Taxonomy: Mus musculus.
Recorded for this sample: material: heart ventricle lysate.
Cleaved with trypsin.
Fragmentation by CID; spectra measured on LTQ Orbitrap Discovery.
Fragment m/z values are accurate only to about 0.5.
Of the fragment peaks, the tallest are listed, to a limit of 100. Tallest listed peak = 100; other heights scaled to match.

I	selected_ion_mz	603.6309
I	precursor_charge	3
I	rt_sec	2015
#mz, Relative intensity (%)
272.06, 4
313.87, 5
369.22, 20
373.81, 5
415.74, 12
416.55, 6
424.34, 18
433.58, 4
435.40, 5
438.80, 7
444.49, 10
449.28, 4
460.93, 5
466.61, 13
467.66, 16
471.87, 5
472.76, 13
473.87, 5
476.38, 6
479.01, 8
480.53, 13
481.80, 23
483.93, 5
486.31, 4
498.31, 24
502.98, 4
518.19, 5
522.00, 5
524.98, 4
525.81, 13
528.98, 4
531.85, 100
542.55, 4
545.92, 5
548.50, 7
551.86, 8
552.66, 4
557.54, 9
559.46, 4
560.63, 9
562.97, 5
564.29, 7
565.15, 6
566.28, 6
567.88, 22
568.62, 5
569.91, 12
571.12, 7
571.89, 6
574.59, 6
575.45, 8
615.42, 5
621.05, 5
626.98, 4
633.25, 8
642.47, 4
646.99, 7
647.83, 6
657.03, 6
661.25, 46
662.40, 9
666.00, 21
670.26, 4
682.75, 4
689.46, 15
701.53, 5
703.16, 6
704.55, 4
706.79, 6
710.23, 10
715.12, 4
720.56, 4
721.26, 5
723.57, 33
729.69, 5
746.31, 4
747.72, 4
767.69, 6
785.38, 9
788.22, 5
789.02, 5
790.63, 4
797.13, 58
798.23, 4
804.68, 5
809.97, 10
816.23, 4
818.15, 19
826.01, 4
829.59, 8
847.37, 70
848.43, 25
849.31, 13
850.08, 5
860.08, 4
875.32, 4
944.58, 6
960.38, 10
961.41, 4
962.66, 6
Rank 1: TDFDKNKIWYEH[Carbamidomethyl]R
Probability correct: 0.75
Annotation: 369.22 y2 | 424.34 y5(2+) | 444.49 y9(3+) | 479.01 b4 | 481.80 b8(2+) | 498.31 y3 | 531.85 y11(3+) | 661.25 y4 | 662.40 y4 isotope | 666.00 y9(2+) | 721.26 b6 | 723.57 y10(2+) | 797.13 y11(2+) | 818.15 b12(2+) | 847.37 y5 | 848.43 y5 isotope | 960.38 y6 | 961.41 y6 isotope